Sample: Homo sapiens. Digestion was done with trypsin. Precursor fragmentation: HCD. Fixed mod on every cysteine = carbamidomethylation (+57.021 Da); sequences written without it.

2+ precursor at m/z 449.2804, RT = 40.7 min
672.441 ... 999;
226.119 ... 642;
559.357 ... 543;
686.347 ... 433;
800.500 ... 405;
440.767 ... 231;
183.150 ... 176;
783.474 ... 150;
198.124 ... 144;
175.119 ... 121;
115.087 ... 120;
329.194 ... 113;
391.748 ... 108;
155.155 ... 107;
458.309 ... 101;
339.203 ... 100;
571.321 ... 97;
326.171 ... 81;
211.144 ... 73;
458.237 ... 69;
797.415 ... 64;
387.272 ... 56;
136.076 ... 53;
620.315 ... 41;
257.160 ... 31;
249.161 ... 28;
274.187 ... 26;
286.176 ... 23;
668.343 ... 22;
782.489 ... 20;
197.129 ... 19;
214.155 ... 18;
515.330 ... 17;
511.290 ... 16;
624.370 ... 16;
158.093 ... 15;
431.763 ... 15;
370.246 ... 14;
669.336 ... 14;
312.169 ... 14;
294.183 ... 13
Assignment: PQITALVR
Confidence in the match: secure, 99%
PTMs: none | Formula: C40H72N12O11 | Share of listed intensity explained: 70% | Bond coverage: 7 of 7 | Observed mass: 896.546 Da | Order not shown by the fragments: none
Interpreted peaks:
158.093 → y1-NH3+
175.119 → y1+
198.124 → a2+
226.119 → b2+
257.160 → y2-NH3+
274.187 → y2+
286.176 → internal ITA
339.203 → b3+
370.246 → y3-NH3+
387.272 → y3+
391.748 → y7-H2O++
440.767 → prec-NH3++
458.309 → y4+
511.290 → b5+
559.357 → y5+
624.370 → b6+
672.441 → y6+
782.489 → y7-H2O+
783.474 → y7-NH3+
800.500 → y7+